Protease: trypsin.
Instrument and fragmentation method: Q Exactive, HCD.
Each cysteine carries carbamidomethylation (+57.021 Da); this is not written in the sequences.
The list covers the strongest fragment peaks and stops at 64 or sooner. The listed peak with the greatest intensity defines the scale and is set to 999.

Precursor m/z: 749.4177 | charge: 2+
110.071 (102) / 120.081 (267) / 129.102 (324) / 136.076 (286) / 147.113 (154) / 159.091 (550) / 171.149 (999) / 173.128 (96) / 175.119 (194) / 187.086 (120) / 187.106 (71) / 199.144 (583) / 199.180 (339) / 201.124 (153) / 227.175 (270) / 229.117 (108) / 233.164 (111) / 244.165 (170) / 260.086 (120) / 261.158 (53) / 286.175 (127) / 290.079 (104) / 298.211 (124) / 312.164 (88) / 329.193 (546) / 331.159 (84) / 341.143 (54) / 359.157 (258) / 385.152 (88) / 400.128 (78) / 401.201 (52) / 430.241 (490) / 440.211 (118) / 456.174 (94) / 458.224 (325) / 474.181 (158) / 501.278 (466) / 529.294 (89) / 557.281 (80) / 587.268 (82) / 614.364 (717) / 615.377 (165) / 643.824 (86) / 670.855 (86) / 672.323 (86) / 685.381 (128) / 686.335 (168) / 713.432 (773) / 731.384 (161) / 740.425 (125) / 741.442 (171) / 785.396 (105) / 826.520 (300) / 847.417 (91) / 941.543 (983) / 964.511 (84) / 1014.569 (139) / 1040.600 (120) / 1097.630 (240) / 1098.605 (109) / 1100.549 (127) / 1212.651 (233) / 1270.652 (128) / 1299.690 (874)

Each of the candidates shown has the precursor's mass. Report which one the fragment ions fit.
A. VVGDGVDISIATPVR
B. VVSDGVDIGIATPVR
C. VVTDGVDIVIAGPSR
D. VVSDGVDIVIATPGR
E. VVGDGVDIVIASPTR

D
b and y ions matched in the spectrum: 3 for A, 14 for B, 4 for C, 18 for D and 3 for E.

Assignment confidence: 99%
Matched peaks:
| m/z | ion |
|---|---|
| 175.119 | y1 |
| 329.193 | y3 |
| 430.241 | y4 |
| 501.278 | y5 |
| 614.364 | y6 |
| 713.432 | y7 |
| 826.520 | y8 |
| 941.543 | y9 |
| 1040.600 | y10 |
| 1097.630 | y11 |
| 1212.651 | y12 |
| 1299.690 | y13 |
| 199.144 | b2 |
| 286.175 | b3 |
| 401.201 | b4 |
| 458.224 | b5 |
| 672.323 | b7 |
| 785.396 | b8 |
| 312.164 | y3-NH3 |
| 440.211 | b5-H2O |
| 171.149 | a2 |
| 187.106 | internal-VS |
| 201.124 | internal-DI-CO |
| 229.117 | internal-DI |
| 260.086 | internal-SDG |
| 359.157 | internal-VSDG |